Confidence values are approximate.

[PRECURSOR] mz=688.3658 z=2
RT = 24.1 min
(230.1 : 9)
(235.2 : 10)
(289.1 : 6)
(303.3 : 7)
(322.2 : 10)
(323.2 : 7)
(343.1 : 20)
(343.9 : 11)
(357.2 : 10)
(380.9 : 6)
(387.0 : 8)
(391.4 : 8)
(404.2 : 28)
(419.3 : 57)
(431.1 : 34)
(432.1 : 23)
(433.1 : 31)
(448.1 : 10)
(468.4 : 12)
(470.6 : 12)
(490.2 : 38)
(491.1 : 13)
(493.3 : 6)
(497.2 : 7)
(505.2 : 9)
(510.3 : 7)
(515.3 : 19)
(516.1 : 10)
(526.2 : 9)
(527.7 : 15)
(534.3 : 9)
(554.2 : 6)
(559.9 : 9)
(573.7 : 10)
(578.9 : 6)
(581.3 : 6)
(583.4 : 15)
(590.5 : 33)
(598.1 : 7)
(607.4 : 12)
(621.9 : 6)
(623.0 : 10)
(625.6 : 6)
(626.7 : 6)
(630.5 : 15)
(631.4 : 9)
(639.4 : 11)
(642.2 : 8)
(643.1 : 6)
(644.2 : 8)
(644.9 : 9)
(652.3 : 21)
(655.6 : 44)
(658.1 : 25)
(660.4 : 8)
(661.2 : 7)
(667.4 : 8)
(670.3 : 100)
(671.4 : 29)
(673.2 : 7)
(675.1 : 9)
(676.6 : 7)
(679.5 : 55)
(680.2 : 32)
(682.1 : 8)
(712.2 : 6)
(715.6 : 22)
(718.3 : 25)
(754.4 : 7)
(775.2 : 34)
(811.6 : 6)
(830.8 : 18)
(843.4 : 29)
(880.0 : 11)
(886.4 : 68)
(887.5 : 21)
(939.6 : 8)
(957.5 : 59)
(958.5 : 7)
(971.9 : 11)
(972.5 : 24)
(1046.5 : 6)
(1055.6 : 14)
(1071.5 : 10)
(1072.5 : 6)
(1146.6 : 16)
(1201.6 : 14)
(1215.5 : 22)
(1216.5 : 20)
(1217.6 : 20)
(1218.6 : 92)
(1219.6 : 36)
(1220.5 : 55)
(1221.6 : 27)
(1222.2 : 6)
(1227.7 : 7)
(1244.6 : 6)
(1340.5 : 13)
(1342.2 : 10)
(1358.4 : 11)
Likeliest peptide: (tmtpro)-NAPAGQETQR - confident
PTMs: a TMTpro tag on the N-terminus
Chemical formula: C50[13C]7H95N17[15N]2O20
Explained intensity: 27%
Taxon: Homo sapiens
What each peak is: 303.3 = y2; 404.2 = y3; 718.3 = y6; 886.4 = y8; 957.5 = y9; 419.3 = b1; 490.2 = b2; 843.4 = b6; 972.5 = b7; 1201.6 = b9; 391.4 = a1; 679.5 = parent-18^2; 680.2 = parent-17^2; 491.1 = b2+i; 887.5 = y8+i; 958.5 = y9+i

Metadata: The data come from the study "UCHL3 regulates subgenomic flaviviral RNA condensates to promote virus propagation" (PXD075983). The specimen is from Homo sapiens. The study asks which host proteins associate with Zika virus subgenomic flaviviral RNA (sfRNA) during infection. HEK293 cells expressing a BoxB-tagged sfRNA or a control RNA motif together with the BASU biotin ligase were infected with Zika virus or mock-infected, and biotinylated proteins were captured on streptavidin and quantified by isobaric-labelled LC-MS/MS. Recorded for this sample: strain: HEK293; material: streptavidin pulldown of cell lysate; extract: biotinylated proteins (BASU proximity labelling, streptavidin enrichment); mixed conditions: ZIKV sfRNA-BoxB or control RNA motif, Zika virus or mock infection. Enzyme used for proteolysis: trypsin. For these measurements the instrument was Q Exactive HF and fragmentation was done by CID. MS2 resolution: low (0.5 m/z tolerance).